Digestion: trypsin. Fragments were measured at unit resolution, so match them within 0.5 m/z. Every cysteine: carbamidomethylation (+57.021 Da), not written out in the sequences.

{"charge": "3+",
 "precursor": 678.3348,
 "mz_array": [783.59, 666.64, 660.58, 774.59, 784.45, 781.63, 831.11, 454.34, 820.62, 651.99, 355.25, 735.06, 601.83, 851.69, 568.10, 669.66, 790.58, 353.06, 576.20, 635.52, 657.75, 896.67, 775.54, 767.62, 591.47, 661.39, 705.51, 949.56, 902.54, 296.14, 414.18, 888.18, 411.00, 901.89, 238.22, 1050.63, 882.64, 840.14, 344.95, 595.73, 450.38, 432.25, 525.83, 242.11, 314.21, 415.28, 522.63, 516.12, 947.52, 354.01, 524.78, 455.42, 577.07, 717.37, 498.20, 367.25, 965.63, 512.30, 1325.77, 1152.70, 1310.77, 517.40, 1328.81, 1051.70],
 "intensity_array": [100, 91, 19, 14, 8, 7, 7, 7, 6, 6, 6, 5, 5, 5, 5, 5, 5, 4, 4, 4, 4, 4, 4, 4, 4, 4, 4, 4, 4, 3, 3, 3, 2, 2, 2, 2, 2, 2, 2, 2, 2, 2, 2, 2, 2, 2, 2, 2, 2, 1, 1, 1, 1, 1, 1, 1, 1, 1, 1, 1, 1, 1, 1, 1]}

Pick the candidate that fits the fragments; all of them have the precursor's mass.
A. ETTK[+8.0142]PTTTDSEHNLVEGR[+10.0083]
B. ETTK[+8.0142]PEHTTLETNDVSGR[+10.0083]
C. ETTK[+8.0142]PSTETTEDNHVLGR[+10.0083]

(C)

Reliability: confident
Ions assigned: 783.59 y14^2, 774.59 y14-18^2, 454.34 y4, 820.62 y7, 355.25 y3, 735.06 y13^2, 601.83 y16^3, 851.69 y15^2, 790.58 b14^2, 896.67 b16^2, 591.47 y5, 705.51 y6, 949.56 y8, 901.89 y16^2, 1050.63 y9, 882.64 b8, 840.14 b15^2, 455.42 y4 M+1, 1051.70 y9 M+1